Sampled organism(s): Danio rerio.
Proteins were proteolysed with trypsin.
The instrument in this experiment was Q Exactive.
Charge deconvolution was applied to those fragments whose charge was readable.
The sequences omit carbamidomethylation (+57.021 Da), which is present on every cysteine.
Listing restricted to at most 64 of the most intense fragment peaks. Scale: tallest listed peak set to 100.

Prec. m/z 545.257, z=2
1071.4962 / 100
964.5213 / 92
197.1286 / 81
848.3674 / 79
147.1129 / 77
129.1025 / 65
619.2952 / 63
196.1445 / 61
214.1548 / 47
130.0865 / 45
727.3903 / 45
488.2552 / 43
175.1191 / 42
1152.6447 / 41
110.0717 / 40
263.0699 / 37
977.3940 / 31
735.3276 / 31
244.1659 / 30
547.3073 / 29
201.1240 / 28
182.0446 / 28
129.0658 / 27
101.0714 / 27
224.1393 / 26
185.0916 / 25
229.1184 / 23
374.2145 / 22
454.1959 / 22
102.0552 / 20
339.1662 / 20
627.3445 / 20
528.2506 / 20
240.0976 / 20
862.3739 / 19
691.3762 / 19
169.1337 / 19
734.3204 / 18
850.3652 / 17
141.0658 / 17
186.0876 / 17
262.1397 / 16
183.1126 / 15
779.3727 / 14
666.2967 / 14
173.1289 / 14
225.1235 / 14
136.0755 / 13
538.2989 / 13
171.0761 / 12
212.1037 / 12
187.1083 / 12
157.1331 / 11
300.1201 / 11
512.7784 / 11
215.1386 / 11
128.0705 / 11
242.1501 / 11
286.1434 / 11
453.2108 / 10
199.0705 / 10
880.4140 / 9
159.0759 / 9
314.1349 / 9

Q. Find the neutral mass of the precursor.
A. 1088.499 Da, where the mass equals 2 times (m/z − 1.00728).

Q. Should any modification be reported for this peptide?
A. Nope.

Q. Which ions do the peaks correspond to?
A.
mz,ion
848.37,y7
619.30,y5
214.15,a2
488.26,y4
175.12,y1
101.07,a1
224.14,b2-H2O
374.21,y3
454.20,b4-NH3
339.17,b3-NH3
734.32,y6
225.12,b2-NH3
242.15,b2
453.21,b4-H2O

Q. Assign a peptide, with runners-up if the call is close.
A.
1. QLNDMNAQR [99%]

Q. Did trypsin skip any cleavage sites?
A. None present.

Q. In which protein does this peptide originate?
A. Myosin heavy chain, fast skeletal muscle-like (LOC100537594, A0AC58IFB1), residues 1272 to 1280; the same sequence is also encoded elsewhere (other genes: 2).